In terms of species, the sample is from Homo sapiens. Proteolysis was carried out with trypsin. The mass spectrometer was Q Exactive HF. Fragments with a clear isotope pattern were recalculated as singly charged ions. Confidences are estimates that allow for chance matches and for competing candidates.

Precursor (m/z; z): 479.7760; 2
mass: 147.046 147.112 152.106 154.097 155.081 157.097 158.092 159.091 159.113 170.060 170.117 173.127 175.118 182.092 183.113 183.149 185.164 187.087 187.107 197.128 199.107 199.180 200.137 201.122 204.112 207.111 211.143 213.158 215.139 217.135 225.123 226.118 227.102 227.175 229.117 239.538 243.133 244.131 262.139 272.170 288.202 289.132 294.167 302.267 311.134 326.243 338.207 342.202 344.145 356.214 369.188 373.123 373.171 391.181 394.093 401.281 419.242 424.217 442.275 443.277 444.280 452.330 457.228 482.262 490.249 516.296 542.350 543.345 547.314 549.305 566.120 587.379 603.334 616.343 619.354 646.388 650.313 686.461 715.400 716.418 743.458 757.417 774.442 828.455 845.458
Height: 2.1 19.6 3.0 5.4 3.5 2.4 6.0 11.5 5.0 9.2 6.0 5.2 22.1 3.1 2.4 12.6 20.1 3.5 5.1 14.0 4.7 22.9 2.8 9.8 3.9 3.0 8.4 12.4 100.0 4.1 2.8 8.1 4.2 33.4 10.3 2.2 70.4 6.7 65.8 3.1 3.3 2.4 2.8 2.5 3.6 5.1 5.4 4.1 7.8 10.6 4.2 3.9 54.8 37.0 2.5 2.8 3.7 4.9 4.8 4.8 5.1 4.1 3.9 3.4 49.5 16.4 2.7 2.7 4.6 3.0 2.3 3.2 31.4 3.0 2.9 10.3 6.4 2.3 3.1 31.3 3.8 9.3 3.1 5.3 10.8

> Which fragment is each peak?
147.112: y1 +K, 262.139: y2 +D, 391.181: y3 +E, 490.249: y4 +V, 603.334: y5 +L, 716.418: y6 +I, 845.458: y7 +E, 243.133: b2 +LE, 356.214: b3 +I, 244.131: y2-H2O, 373.171: y3-H2O, 225.123: b2-H2O, 338.207: b3-H2O, 215.139: a2, 185.164: LV-CO internal, 199.180: IL-CO internal, 201.122: VE-CO internal, 213.158: LV internal, 227.175: IL internal, 229.117: VE internal, 326.243: ILV internal, 342.202: LVE internal, 344.145: VED internal, 457.228: LVED internal

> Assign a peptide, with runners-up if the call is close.
LEILVEDK
P(correct): 0.99